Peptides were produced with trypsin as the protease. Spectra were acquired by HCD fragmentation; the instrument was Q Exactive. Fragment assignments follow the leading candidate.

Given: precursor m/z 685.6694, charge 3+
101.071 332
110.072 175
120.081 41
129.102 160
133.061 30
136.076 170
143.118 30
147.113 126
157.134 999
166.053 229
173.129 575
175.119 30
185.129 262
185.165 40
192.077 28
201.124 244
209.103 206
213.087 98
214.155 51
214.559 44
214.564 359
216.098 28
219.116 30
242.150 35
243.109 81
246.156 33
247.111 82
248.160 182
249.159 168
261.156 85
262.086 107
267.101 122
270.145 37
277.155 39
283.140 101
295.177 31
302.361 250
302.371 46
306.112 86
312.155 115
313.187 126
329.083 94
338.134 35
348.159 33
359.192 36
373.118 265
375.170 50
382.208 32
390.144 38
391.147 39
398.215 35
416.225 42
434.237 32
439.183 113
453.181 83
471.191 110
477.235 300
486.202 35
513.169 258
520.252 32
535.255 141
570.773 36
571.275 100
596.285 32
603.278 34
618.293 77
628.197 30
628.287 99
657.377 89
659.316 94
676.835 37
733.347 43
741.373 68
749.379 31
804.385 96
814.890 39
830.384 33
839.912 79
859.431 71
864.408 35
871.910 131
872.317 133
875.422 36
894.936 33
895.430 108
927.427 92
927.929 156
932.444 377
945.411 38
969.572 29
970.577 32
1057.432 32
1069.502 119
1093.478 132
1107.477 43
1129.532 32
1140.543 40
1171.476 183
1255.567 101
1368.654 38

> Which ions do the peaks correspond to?
101.071 imm. Q, 110.072 imm. H, 129.102 y1-H2O, 147.113 y1, 157.134 a2, 185.129 b2, 248.160 y2, 295.177 b3-H2O, 313.187 b3, 359.192 y3-H2O, 375.170 int NM(ox)L, 390.144 int QNM(ox), 535.255 y10++, 570.773 y11++, 628.287 y12++, 733.347 y6, 741.373 y14++, 804.385 y7, 814.890 y15++, 839.912 y16-CH4SO++, 871.910 y16++, 875.422 y8, 927.427 y17-NH3++, 927.929 y17-NH3++ 13C, 932.444 y9, 1069.502 y10, 1140.543 y11, 1255.567 y12, 1368.654 y13

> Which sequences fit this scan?
AIQNM(ox)LIDAHGAANNQETK
Estimated probability: 0.99
Likely co-fragmented peptide: QLALDGM(ox)DIHGGK [z=2] - 242.150 b2, 261.156 y3, 398.215 y4, 830.384 y8, 945.411 y9, 1129.532 y11